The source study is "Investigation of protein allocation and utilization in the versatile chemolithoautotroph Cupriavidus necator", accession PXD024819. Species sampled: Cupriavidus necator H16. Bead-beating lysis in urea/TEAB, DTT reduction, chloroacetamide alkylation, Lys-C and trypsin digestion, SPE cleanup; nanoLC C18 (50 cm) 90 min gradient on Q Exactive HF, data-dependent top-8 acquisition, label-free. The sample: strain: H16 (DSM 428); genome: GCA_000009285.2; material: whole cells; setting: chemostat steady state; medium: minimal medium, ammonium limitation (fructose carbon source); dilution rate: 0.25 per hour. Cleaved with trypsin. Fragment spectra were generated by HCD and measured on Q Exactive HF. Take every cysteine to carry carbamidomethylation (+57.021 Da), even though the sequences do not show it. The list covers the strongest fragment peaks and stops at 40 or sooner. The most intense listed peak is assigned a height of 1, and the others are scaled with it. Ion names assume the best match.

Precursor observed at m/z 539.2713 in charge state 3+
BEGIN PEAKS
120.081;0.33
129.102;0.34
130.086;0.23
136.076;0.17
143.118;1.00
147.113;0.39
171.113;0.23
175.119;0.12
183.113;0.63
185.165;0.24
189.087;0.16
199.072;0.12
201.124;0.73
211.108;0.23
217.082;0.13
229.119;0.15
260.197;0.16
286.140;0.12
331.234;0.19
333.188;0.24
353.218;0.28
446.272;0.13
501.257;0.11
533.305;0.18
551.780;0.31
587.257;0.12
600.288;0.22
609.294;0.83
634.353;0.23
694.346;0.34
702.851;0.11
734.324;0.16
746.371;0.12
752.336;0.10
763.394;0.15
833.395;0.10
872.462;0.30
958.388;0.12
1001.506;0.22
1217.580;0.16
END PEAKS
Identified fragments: y1 +K = 147.113; y2 +L = 260.197; y3 +A = 331.234; y7 = 872.462; y8 +E = 1001.506; y8++ = 501.257; y9++ +T = 551.780; y10 +D = 1217.580; y10++ = 609.294; y12++ +GI = 694.346; b2 +EV = 229.119; b3 +G = 286.140; y1-H2O = 129.102; y1-NH3 = 130.086; y10-H2O++ = 600.288; b2-H2O = 211.108; a2 = 201.124; int GI-CO = 143.118; int GI = 171.113; int DT-CO = 189.087; int DT-H2O = 199.072; int DT = 217.082
Rank 1: EVGIDTESW(+31.99)HVALK, probability 85%
Calculated monoisotopic mass: 1614.7890 Da
Cleavages seen: 9 of 13
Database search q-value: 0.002
Neutral mass: 1614.792 Da
Order not fixed by the main ion series: E1-V2, S8-V11